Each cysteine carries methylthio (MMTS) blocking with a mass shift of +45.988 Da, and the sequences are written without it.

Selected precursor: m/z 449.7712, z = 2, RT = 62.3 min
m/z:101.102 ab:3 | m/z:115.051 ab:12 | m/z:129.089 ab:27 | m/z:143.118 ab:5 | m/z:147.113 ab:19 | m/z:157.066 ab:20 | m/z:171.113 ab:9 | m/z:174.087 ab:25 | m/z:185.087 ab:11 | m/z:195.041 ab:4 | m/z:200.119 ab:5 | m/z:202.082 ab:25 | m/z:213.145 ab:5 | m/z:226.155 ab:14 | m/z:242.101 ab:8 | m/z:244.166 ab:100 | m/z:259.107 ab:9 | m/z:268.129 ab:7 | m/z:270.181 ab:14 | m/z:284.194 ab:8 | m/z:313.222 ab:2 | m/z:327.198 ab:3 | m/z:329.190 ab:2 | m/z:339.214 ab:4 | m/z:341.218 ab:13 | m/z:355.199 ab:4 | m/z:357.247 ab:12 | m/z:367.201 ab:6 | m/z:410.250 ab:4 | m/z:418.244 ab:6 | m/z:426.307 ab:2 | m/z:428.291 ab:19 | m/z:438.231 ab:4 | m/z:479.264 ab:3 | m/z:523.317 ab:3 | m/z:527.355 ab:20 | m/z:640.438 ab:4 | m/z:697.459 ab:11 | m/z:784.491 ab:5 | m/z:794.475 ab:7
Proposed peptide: NSGLVALPK
ID confidence: firm, 99%
Mods: none
Molecular formula: C40H71N11O12
Calculated mass: 897.5284 Da
Error: -0.6 ppm
Bonds covered: 8 of 8
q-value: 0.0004
Residues whose order the peaks leave open: none
Annotation: 143.118 -> GL-CO internal, 147.113 -> y1+, 171.113 -> GL internal, 174.087 -> a2+, 202.082 -> b2+, 226.155 -> y2-H2O+, 244.166 -> y2+, 270.181 -> GLV internal, 341.218 -> GLVA internal, 357.247 -> y3+, 428.291 -> y4+, 527.355 -> y5+, 640.438 -> y6+, 697.459 -> y7+, 784.491 -> y8+

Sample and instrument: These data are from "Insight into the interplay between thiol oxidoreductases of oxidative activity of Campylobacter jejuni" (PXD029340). Origin (species): Campylobacter jejuni subsp. jejuni 81116. Enzymatic digestion was performed using trypsin. Tandem mass spectra were obtained on Q Exactive.